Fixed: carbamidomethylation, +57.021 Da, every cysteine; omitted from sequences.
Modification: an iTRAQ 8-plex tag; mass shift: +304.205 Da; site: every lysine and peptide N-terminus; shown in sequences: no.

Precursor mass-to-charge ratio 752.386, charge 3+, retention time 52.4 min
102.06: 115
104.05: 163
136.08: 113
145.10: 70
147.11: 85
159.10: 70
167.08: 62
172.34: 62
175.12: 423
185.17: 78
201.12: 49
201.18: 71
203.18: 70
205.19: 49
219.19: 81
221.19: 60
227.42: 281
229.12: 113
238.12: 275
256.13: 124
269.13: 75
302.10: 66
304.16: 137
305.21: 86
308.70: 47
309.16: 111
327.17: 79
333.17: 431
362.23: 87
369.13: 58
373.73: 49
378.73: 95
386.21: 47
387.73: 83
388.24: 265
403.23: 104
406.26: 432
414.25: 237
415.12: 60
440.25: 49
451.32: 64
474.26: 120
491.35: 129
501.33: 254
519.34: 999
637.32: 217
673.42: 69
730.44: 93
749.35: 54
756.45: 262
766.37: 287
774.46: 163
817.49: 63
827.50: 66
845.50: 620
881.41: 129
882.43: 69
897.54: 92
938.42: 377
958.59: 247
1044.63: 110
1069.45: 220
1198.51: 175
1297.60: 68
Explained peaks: 175.12: y1; 304.16: y2; 403.23: y3; 474.26: y4; 637.32: y5; 766.37: y6; 881.41: y7; 938.42: y8; 1069.45: y9; 1198.51: y10; 406.26: b1; 519.34: b2; 673.42: b4; 774.46: b5; 845.50: b6; 958.59: b7; 386.21: y3-NH3; 749.35: y6-NH3; 501.33: b2-H2O; 756.45: b5-H2O; 827.50: b6-H2O; 491.35: a2; 201.12: int. VE-CO; 229.12: int. VE; 238.12: int. PGT-H2O; 256.13: int. PGT; 302.10: int. GDE; 327.17: int. PGTA; 102.06: immonium E; 104.05: immonium M; 136.08: immonium Y; 305.21: cleaved tag
Suggested sequence: TIPGTALVEMGDEYAVER (prob. 0.99)
Molecular formula: C91[13C]7H159N24[15N]O33S | Order not shown by the fragments: P3-G4

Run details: Species sampled: Capra hircus. Recorded for this sample: strain: Anhui white goat; material: ovary; itraq mix: prepubertal and pubertal ovaries. The digesting enzyme was trypsin. Measurements were performed with Q Exactive HF as the instrument.